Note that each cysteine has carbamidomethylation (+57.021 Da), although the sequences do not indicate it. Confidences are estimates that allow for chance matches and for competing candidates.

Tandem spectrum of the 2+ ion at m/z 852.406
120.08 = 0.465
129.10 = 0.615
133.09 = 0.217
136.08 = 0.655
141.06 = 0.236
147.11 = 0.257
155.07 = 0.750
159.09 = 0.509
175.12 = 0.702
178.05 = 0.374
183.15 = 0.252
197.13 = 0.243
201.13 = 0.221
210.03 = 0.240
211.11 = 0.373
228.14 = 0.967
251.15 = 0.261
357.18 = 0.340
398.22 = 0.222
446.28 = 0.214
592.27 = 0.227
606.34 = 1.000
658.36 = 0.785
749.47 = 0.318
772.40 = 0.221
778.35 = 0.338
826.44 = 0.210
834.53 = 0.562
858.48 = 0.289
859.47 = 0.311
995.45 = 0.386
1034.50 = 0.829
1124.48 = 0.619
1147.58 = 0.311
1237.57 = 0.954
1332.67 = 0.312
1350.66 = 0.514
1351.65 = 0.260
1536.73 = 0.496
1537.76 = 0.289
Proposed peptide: ENGAGQICELADALSR [highly likely]
Calculated monoisotopic mass: 1702.7944 Da
Share of listed intensity explained: 14%
Bonds covered: 5 of 15
Precursor neutral mass: 1702.797 Da
Residues whose order the peaks leave open: E1-A4, G5-Q6, C8-D12, A13-S15
Assigned peaks: 175.12 y1; 446.28 y4; 1034.50 y9; 1147.58 y10; 1332.67 y12

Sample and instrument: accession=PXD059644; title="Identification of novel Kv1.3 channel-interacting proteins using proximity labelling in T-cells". Sample species: Homo sapiens. Enzyme: trypsin. Instrument | Q Exactive. Fragment m/z values are singly charged equivalents where a charge could be assigned, and as recorded otherwise.